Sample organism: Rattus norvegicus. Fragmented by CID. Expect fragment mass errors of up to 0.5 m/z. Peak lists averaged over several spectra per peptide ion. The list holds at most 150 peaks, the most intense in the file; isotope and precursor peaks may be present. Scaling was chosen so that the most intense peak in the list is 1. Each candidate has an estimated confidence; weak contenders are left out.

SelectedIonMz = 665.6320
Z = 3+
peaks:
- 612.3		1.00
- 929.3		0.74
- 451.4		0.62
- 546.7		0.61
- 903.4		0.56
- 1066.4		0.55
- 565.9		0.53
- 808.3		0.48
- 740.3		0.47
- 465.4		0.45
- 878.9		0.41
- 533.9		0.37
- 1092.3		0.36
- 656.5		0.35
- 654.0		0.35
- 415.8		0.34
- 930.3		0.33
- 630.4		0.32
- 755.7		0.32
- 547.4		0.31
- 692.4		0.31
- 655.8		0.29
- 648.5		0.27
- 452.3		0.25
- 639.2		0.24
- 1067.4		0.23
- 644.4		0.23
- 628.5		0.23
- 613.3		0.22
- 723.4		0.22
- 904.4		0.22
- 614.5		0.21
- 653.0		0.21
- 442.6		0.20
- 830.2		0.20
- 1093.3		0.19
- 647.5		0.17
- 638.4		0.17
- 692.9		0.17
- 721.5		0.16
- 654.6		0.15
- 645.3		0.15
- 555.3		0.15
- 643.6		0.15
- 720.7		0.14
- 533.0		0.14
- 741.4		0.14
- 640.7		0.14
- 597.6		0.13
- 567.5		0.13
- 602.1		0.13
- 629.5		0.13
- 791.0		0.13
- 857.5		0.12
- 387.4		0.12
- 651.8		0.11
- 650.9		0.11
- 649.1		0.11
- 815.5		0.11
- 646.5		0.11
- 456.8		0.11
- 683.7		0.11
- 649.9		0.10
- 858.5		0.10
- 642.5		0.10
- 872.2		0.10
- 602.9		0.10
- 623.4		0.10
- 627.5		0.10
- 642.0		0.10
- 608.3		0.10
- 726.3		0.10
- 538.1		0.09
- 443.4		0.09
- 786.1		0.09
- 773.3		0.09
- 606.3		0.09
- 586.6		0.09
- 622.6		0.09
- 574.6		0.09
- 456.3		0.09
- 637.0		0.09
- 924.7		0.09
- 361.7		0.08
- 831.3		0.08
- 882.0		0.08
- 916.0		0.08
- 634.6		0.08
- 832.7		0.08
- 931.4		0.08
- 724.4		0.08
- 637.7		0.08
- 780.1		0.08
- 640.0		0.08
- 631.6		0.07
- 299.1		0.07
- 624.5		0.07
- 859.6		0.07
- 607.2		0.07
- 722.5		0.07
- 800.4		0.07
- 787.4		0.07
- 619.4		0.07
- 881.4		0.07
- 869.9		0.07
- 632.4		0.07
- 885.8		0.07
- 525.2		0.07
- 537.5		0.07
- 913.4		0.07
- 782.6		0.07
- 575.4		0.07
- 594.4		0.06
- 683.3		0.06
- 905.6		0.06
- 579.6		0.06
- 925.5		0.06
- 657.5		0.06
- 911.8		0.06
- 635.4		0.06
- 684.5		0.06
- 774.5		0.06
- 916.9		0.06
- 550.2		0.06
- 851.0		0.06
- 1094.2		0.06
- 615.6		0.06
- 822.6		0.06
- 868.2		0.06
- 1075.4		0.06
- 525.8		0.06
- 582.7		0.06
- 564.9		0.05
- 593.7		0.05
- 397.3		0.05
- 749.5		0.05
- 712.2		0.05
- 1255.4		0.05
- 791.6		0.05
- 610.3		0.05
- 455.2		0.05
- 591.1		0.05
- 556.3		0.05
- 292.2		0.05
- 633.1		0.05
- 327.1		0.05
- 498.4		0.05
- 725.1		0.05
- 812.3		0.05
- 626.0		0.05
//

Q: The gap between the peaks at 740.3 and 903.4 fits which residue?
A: It works out to 163.1, which fits tyrosine (Y) (residue mass 163.1).

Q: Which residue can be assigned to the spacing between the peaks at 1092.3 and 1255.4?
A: The separation is 163.1, consistent with tyrosine (Y) at residue mass 163.1.

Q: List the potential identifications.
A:
  C(pyrocam)HAGHLNGVYYQGGTYSK: 99%

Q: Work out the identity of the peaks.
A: 555.3 = y_5+, 612.3 = y_6+ +G, 740.3 = y_7+ +Q, 903.4 = y_8+ +Y, 1066.4 = y_9+ +Y, 533.9 = y_9++, 773.3 = b_7+, 830.2 = b_8+ +G, 415.8 = b_8++, 929.3 = b_9+ +V, 465.4 = b_9++, 1092.3 = b_10+ +Y, 546.7 = b_10++, 1255.4 = b_11+ +Y, 628.5 = b_11++, 692.4 = b_12++ +Q, 720.7 = b_13++ +G, 881.4 = b_16++ +GTY, 812.3 = b_8-H2O+, 916.0 = b_17-H2O++, 556.3 = y_5+ 13C, 613.3 = y_6+ 13C, 741.4 = y_7+ 13C, 831.3 = b_8+ 13C, 904.4 = y_8+ 13C, 930.3 = b_9+ 13C, 1067.4 = y_9+ 13C, 1093.3 = b_10+ 13C

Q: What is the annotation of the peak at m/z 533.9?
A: The ion observed at m/z 533.9 is y_9++. It represents the last 9 residues (YYQGGTYSK), charge 2+.

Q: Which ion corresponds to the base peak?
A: The peak at m/z 612.3 comes from y_6+, that is, the last 6 residues (GGTYSK), charge 1+.

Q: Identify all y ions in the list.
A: y5, y6, y7, y8 and y9.